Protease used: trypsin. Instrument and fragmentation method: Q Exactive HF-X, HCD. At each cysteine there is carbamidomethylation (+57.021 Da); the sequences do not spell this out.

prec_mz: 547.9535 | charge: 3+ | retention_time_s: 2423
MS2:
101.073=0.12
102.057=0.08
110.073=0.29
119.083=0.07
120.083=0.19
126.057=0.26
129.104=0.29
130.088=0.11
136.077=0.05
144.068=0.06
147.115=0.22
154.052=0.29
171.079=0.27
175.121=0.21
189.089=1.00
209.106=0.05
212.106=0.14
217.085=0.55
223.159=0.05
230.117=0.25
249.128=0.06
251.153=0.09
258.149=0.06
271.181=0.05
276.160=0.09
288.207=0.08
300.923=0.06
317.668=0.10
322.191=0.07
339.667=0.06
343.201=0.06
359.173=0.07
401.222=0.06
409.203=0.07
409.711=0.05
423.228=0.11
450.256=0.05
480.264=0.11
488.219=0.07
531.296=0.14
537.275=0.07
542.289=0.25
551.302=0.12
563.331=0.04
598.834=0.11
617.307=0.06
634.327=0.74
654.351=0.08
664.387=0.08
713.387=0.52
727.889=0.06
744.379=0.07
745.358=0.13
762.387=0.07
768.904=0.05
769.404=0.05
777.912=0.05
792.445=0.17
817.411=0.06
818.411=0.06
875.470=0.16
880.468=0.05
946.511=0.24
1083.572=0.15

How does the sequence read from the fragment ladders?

Converting the precursor at m/z 547.9535 (3+) to neutral mass gives 1640.839 Da.

y ladder as read from the C-terminus, with water plus a proton (19.018) as the base:
y1 147.115: +128.097 = K
y2 276.160: +129.045 = E
y3 423.228: +147.068 = F
y4 537.275: +114.047 = N
y5 634.327: +97.052 = P
y6 762.387: +128.060 = Q
y7 875.470: +113.083 = L/I
y8 946.511: +71.041 = A
y9 1083.572: +137.061 = H
From the end of the y ladder to the whole peptide (MH+): 558.27 = a gap (residues unknown)

b ladder (N-terminus first), start = proton (1.007):
b2 217.085: +216.078 = possibly D + T, or E + S
b? 880.468: +663.383 = a gap (residues unknown)

Between the cleavages of b 217.085 and y 1083.572, by the precursor mass: 342.20 = possibly R + W

Sequence with mass gaps: <216.078><342.20>HALQPNFEK. Each L may be isoleucine.

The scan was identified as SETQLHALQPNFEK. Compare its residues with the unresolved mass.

- SE: calculated 216.075, observed 216.078
- TQL: calculated 342.190, observed 342.20
The peptide's calculated mass is 1640.816 Da.

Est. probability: 0.99
Explained peaks: 101.073 = imm(Q) | 102.057 = imm(E) | 110.073 = imm(H) | 120.083 = imm(F) | 129.104 = y1-H2O | 130.088 = y1-NH3 | 147.115 = y1 | 189.089 = a2 | 209.106 = HA internal | 212.106 = PN internal | 217.085 = b2 | 223.159 = LH-CO internal | 230.117 = TQ internal | 251.153 = LH internal | 258.149 = y2-H2O | 276.160 = y2 | 317.668 = y5 2+ | 322.191 = LHA internal | 339.667 = b6-H2O 2+ | 343.201 = TQL internal | 359.173 = PNF internal | 423.228 = y3 | 480.264 = TQLH internal | 488.219 = PNFE internal | 537.275 = y4 | 542.289 = y9 2+ | 598.834 = y10 2+ | 617.307 = y5-NH3 | 634.327 = y5 | 654.351 = y11-NH3 2+ | 713.387 = y12 2+ | 744.379 = y6-H2O | 745.358 = y6-NH3 | 762.387 = y6 | 768.904 = y13-H2O 2+ | 769.404 = y13-NH3 2+ | 777.912 = y13 2+ | 875.470 = y7 | 880.468 = b8 | 946.511 = y8 | 1083.572 = y9